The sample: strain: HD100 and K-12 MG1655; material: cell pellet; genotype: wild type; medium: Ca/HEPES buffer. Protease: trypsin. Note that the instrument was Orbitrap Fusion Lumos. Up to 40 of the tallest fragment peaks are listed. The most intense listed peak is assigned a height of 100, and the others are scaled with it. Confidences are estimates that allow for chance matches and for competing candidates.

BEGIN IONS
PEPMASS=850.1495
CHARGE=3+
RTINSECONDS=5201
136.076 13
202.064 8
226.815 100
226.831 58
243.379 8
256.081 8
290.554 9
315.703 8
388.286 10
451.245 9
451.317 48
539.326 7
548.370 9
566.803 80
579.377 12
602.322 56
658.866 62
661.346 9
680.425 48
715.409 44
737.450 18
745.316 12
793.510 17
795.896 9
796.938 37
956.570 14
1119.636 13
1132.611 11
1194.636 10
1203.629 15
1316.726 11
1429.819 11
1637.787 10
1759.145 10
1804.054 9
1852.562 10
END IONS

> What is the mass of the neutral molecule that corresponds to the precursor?
The value is 2547.427 Da, the product of (m/z − 1.00728) and 3.

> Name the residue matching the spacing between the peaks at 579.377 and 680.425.
The gap comes to 101.048. The residue that fits is threonine (T), residue mass 101.048.

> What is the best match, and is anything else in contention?
(tmtpro)-RGSAQNVDALIYYITQK(tmtpro)
Conf.: almost certain, 99%

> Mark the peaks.
566.803 (b8²⁺); 658.866 (b10²⁺); 602.322 (b9²⁺); 680.425 (y3); 451.317 (y1); 715.409 (b11²⁺); 796.938 (b12²⁺); 793.510 (y4); 1203.629 (b9); 956.570 (y5); 1119.636 (y6); 136.076 (imm. Y); 579.377 (y2); 1429.819 (b11); 1316.726 (b10); 1132.611 (b8); 451.245 (b6-NH3²⁺)